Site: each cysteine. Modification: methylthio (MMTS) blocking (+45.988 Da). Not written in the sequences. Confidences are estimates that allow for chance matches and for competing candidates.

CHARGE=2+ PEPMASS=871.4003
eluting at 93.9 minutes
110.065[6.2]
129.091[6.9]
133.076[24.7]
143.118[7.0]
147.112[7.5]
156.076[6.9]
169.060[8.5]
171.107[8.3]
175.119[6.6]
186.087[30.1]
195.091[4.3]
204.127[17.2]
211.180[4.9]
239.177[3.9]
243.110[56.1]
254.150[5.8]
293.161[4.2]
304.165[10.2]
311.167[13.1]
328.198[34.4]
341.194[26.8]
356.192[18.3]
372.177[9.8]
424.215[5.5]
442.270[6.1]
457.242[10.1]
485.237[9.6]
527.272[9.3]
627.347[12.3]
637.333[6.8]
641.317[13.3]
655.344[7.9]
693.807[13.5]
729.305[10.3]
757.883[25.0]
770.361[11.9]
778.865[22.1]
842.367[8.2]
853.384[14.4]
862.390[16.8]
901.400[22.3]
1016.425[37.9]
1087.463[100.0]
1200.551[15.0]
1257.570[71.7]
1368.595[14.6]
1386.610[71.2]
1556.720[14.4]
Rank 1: GQGIEGIADMENWHGK
P(correct): 99%
Other candidates: nothing close
PTMs: none | Matched intensity: 76% | Backbone bonds with an ion: 13 of 15 | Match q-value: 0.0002 | Precursor neutral mass: 1740.786 Da
Peak assignments:
147.11 → y1
169.06 → b2-NH3
186.09 → b2
243.11 → b3
328.20 → a4
341.19 → y3
356.19 → b4
457.24 → a5
485.24 → b5
527.27 → y4
627.35 → a7
637.33 → b7-H2O
641.32 → y5
655.34 → b7
693.81 → y12(2+)
770.36 → y6
778.87 → y14(2+)
862.39 → parent-H2O(2+)
901.40 → y7
1016.43 → y8
1087.46 → y9
1200.55 → y10
1257.57 → y11
1368.60 → y12-H2O
1386.61 → y12
1556.72 → y14

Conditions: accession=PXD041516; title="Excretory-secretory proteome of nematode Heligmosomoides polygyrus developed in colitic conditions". The biological source of the sample is Heligmosomoides polygyrus bakeri. Sample details: material: excretory-secretory products; time: L4 stage (6 days post infection). Peptides were produced with trypsin as the protease. Run on LTQ Orbitrap Elite.